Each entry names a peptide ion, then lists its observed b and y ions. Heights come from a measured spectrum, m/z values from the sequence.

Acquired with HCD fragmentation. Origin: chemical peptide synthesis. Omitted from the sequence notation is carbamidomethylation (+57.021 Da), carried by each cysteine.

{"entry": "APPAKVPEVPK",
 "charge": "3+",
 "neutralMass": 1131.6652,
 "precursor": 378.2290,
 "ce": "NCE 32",
 "ms2": [[147.113, 16, "y1"], [169.097, 37, "b2"], [244.166, 100, "y2"], [266.150, 3, "b3"], [285.168, 16, "y5^2+"], [337.187, 1, "b4"], [343.234, 13, "y3"], [398.750, 3, "y7^2+"], [434.269, 4, "y8^2+"], [472.277, 4, "y4"], [482.795, 22, "y9^2+"], [531.321, 2, "y10^2+"], [569.329, 49, "y5"], [668.398, 14, "y6"], [796.493, 9, "y7"], [867.530, 8, "y8"]]}

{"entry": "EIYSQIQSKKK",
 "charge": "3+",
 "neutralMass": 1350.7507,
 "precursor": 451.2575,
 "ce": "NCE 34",
 "ms2": [[147.113, 88, "y1"], [243.134, 100, "b2"], [275.208, 48, "y2"], [366.242, 8, "y6^2+"], [403.303, 16, "y3"], [430.272, 6, "y7^2+"], [473.788, 66, "y8^2+"], [490.335, 52, "y4"], [555.319, 86, "y9^2+"], [618.393, 60, "y5"], [731.477, 50, "y6"], [859.536, 14, "y7"], [946.568, 30, "y8"]]}

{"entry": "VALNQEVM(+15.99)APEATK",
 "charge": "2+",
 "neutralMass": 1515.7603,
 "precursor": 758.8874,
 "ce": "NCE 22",
 "ms2": [[147.113, 13, "y1"], [171.113, 21, "b2"], [248.160, 21, "y2"], [284.197, 18, "b3"], [319.198, 14, "y3"], [398.240, 25, "b4"], [448.240, 3, "y4"], [526.298, 23, "b5"], [545.293, 78, "y5"], [560.271, 7, "y10^2+"], [616.330, 47, "y6"], [617.293, 59, "y11^2+"], [655.341, 24, "b6"], [673.835, 100, "y12^2+"], [709.353, 21, "y13^2+"], [754.409, 20, "b7"], [763.365, 69, "y7"], [862.434, 56, "y8"], [901.445, 14, "b8"], [972.482, 30, "b9"], [991.477, 54, "y9"], [1119.535, 30, "y10"], [1198.577, 5, "b11"], [1233.578, 27, "y11"], [1269.614, 6, "b12"], [1346.662, 5, "y12"], [1370.662, 7, "b13"]]}

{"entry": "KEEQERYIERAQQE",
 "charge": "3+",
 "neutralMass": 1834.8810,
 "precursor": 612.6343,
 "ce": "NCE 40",
 "ms2": [[148.060, 7, "y1"], [258.145, 3, "b2"], [276.119, 6, "y2"], [400.698, 1, "b6^2+"], [538.772, 1, "b8^2+"], [596.807, 15, "y9^2+"], [603.293, 2, "b9^2+"], [631.316, 10, "y5"], [644.289, 3, "b5"], [661.328, 9, "y10^2+"], [681.344, 1, "b10^2+"], [716.863, 14, "b11^2+"], [725.358, 30, "y11^2+"], [760.358, 8, "y6"], [789.879, 66, "y12^2+"], [854.400, 100, "y13^2+"], [873.442, 8, "y7"], [1036.506, 9, "y8"]]}

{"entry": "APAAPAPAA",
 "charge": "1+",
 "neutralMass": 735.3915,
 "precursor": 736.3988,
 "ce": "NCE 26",
 "ms2": [[169.097, 9, "b2"], [240.134, 21, "b3"], [258.145, 70, "y3"], [311.171, 34, "b4"], [329.182, 3, "y4"], [408.224, 22, "b5"], [426.235, 100, "y5"], [479.261, 83, "b6"], [497.272, 21, "y6"], [568.309, 3, "y7"], [576.314, 4, "b7"], [647.351, 12, "b8"], [665.362, 6, "y8"]]}

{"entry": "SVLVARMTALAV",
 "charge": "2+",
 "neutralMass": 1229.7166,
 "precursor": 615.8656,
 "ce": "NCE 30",
 "ms2": [[118.086, 29, "y1"], [187.108, 49, "b2"], [189.123, 73, "y2"], [300.192, 28, "b3"], [302.207, 6, "y3"], [373.245, 2, "y4"], [399.260, 3, "b4"], [429.747, 5, "b8^2+"], [465.265, 14, "b9^2+"], [470.297, 1, "b5"], [521.807, 3, "b10^2+"], [557.326, 2, "b11^2+"], [626.398, 6, "b6"], [757.439, 5, "b7"], [761.434, 6, "y7"], [832.471, 31, "y8"], [858.487, 17, "b8"], [929.524, 100, "b9"], [931.539, 30, "y9"], [1042.608, 87, "b10"], [1044.623, 34, "y10"], [1113.645, 28, "b11"]]}

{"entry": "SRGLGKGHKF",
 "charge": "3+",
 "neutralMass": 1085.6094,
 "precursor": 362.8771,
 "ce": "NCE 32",
 "ms2": [[166.086, 89, "y1"], [216.124, 7, "y3^2+"], [244.140, 26, "b2"], [244.634, 13, "y4^2+"], [294.181, 50, "y2"], [301.162, 57, "b3"], [328.696, 8, "b7^2+"], [397.225, 100, "b8^2+"], [414.246, 33, "b4"], [431.240, 17, "y3"], [461.272, 48, "b9^2+"], [471.267, 89, "b5"], [599.362, 22, "b6"], [656.384, 16, "b7"], [673.378, 10, "y6"], [793.443, 15, "b8"]]}

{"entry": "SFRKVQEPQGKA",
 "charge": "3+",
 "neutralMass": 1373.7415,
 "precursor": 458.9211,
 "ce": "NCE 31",
 "ms2": [[196.108, 2, "b3^2+"], [218.150, 19, "y2"], [235.108, 7, "b2"], [250.645, 39, "y5^2+"], [260.156, 2, "b4^2+"], [275.171, 33, "y3"], [309.690, 24, "b5^2+"], [315.166, 2, "y6^2+"], [373.719, 14, "b6^2+"], [391.209, 22, "b3"], [403.230, 14, "y4"], [438.240, 50, "b7^2+"], [486.767, 33, "b8^2+"], [492.777, 5, "y9^2+"], [500.283, 100, "y5"], [519.304, 33, "b4"], [550.796, 38, "b9^2+"], [579.307, 51, "b10^2+"], [618.372, 21, "b5"], [629.325, 9, "y6"], [643.354, 14, "b11^2+"], [644.362, 10, "y11^2+"], [746.431, 25, "b6"], [757.384, 5, "y7"], [875.473, 65, "b7"], [972.526, 3, "b8"]]}

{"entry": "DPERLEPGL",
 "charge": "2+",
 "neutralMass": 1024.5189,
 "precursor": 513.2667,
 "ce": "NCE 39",
 "ms2": [[132.102, 23, "y1"], [189.123, 14, "y2"], [213.087, 6, "b2"], [249.619, 3, "b4^2+"], [286.176, 100, "y3"], [306.161, 1, "b5^2+"], [342.130, 3, "b3"], [370.682, 9, "b6^2+"], [419.209, 2, "b7^2+"], [455.753, 3, "y8^2+"], [498.231, 23, "b4"], [611.315, 13, "b5"], [684.404, 8, "y6"], [740.357, 63, "b6"], [813.446, 12, "y7"], [894.432, 16, "b8"], [910.499, 2, "y8"]]}

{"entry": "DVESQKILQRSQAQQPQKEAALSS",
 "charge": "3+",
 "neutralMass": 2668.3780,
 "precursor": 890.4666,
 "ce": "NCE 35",
 "ms2": [[106.050, 10, "y1"], [193.082, 49, "y2"], [215.103, 100, "b2"], [306.166, 6, "y3"], [344.145, 52, "b3"], [431.177, 19, "b4"], [559.236, 11, "b5"], [687.331, 9, "b6"], [705.378, 14, "y7"], [706.878, 16, "b12^2+"], [742.397, 19, "b13^2+"], [800.415, 32, "b7"], [806.426, 42, "b14^2+"], [870.455, 83, "b15^2+"], [913.499, 15, "b8"], [918.982, 8, "b16^2+"], [930.489, 22, "y9"], [935.492, 7, "y17^2+"], [983.011, 40, "b17^2+"], [992.035, 37, "y18^2+"], [1041.557, 6, "b9"], [1047.059, 10, "b18^2+"], [1056.082, 9, "y19^2+"], [1111.580, 7, "b19^2+"], [1163.627, 6, "y21^2+"], [1228.149, 6, "y22^2+"]]}

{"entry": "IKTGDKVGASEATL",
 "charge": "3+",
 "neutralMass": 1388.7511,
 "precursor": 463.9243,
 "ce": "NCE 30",
 "ms2": [[132.102, 100, "y1"], [233.150, 35, "y2"], [242.186, 38, "b2"], [258.145, 3, "b5^2+"], [343.234, 7, "b3"], [371.727, 1, "b7^2+"], [435.756, 3, "b9^2+"], [479.272, 4, "b10^2+"], [515.282, 9, "b5"], [543.793, 26, "b11^2+"], [579.312, 30, "b12^2+"], [629.836, 16, "b13^2+"], [643.377, 5, "b6"], [742.446, 4, "b7"], [799.467, 1, "b8"], [870.504, 6, "b9"], [957.536, 2, "b10"], [1086.579, 3, "b11"], [1157.616, 6, "b12"]]}

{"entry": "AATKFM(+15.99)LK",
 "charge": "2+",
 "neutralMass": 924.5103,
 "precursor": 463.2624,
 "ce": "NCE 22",
 "ms2": [[143.081, 19, "b2"], [147.113, 17, "y1"], [244.129, 10, "b3"], [260.197, 6, "y2"], [341.701, 2, "y5^2+"], [392.225, 100, "y6^2+"], [407.232, 6, "y3"], [427.744, 37, "y7^2+"], [554.301, 41, "y4"], [666.328, 4, "b6"], [682.396, 24, "y5"], [779.412, 13, "b7"], [783.443, 40, "y6"]]}

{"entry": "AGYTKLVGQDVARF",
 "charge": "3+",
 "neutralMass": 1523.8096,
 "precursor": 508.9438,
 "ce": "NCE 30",
 "ms2": [[129.066, 29, "b2"], [166.086, 22, "y1"], [246.650, 3, "y4^2+"], [292.129, 6, "b3"], [322.187, 11, "y2"], [368.193, 4, "y6^2+"], [393.177, 5, "b4"], [393.224, 71, "y3"], [492.293, 55, "y4"], [521.272, 6, "b5"], [566.827, 33, "y10^2+"], [607.320, 100, "y5"], [617.351, 55, "y11^2+"], [634.356, 25, "b6"], [698.883, 24, "y12^2+"], [727.394, 61, "y13^2+"], [733.424, 21, "b7"], [735.378, 12, "y6"], [790.446, 10, "b8"], [792.400, 68, "y7"], [891.468, 37, "y8"], [1004.552, 34, "y9"], [1033.531, 9, "b10"], [1132.647, 4, "y10"]]}